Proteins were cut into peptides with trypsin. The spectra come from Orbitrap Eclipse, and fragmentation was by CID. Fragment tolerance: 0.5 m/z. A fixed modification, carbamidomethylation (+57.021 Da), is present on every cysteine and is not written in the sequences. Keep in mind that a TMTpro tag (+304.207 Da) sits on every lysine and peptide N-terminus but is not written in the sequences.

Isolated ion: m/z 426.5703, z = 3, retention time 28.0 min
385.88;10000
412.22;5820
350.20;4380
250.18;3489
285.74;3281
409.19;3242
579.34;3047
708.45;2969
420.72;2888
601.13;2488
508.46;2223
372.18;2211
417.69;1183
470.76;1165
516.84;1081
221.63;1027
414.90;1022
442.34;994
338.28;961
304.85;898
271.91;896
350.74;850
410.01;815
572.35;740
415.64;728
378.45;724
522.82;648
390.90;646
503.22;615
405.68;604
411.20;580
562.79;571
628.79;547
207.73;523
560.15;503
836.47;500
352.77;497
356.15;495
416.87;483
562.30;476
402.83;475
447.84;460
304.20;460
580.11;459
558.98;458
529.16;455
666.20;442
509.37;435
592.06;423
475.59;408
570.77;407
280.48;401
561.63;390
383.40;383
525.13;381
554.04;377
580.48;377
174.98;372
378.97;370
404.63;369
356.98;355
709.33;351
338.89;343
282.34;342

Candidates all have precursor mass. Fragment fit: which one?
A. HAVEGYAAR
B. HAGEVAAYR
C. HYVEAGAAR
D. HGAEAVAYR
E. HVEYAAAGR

HGAEAVAYR, labeled D. Matching b and y ions: 7 for A, 13 for B, 7 for C, 15 for D and 6 for E.

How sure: secure, 99%
Interpreted peaks:
ion	m/z
b1++	221.63
b2++	250.18
b3++	285.74
y2	338.28
b4++	350.20
b5++	385.88
y3	409.19
y3 isotope	410.01
p-H2O+++	420.72
b1	442.34
b7++	470.76
y4	508.46
y4 isotope	509.37
y5	579.34
y6	708.45
y6 isotope	709.33
y8	836.47